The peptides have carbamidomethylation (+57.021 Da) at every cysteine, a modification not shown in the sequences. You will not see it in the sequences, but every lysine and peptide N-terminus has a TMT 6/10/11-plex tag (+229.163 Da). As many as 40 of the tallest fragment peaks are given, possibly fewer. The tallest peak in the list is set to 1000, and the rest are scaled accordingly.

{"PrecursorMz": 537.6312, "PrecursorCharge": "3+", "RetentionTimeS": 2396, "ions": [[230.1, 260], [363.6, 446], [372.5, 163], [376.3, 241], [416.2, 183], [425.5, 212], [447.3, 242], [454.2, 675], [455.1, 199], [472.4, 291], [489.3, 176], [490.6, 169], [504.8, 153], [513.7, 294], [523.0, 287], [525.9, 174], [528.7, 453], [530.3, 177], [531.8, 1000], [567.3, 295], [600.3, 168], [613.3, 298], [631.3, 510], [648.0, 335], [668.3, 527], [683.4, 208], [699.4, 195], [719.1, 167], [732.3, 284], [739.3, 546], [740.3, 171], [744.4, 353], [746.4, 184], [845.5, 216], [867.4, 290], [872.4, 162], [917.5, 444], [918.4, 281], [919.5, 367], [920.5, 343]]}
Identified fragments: 454.2 is y4; 567.3 is y5 +L; 668.3 is y6 +T; 739.3 is y7 +A; 867.4 is y8 +Q; 490.6 is y9^2 +L; 530.3 is b3 +DNA; 631.3 is b4 +T; 744.4 is b5 +L; 872.4 is b6 +Q; 472.4 is b7^2 +A; 523.0 is b8^2 +T; 648.0 is b10^2 +LH; 683.4 is b11^2 +A; 719.1 is b12^2 +A; 613.3 is b4-H2O; 513.7 is b8-H2O^2; 531.8 is prec-H2O^3; 455.1 is y4 isotope; 740.3 is y7 isotope
Hits:
* DNATLQATLHAAR	99%
Modifications: only the fixed ones | Theoretical neutral mass: 1609.8739 Da | Matched intensity: 57% | Bond coverage: 10 of 12 | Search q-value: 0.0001 | Species: Homo sapiens | Neutral mass: 1609.872 Da

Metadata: Source organism: Homo sapiens. Proteins were cut into peptides with trypsin. Spectra were acquired by CID fragmentation; the instrument was Orbitrap Fusion. Fragment masses are of low resolution, good to about 0.5 m/z.